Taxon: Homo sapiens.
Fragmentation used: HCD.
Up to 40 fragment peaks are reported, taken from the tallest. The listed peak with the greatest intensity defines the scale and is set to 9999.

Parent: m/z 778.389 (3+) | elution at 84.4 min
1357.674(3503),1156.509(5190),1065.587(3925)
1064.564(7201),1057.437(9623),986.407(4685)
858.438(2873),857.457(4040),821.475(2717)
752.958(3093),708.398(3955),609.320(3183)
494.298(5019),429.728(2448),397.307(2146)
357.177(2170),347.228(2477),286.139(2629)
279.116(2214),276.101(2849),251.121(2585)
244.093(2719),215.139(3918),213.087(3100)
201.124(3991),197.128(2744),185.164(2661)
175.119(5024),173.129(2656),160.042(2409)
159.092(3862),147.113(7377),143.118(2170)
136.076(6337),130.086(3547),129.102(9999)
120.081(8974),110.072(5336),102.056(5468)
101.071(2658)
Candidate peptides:
1. SDLESHSTEAVLGDALVDFSLK	0.90
Calculated monoisotopic mass: 2332.1434 Da
Intensity explained: 61%
Bonds covered: 10 of 21
Protein match: Plasma protease C1 inhibitor (SERPING1, P05155)
Observed mass: 2332.145 Da
Peaks accounted for:
- 129.102: y1-H2O
- 1057.437: b10
- 120.081: Imm-F
- 147.113: y1
- 1064.564: y10
- 102.056: Imm-E
- 110.072: Imm-H
- 1156.509: b11
- 494.298: y4
- 986.407: b9
- 201.124: internal SL
- 708.398: y6
- 130.086: y1-NH3
- 609.320: y5
- 244.093: internal GDA
- 821.475: y7
- 173.129: internal SL-CO
- 286.139: internal LGD
- 347.228: y3
- 357.177: internal LGDA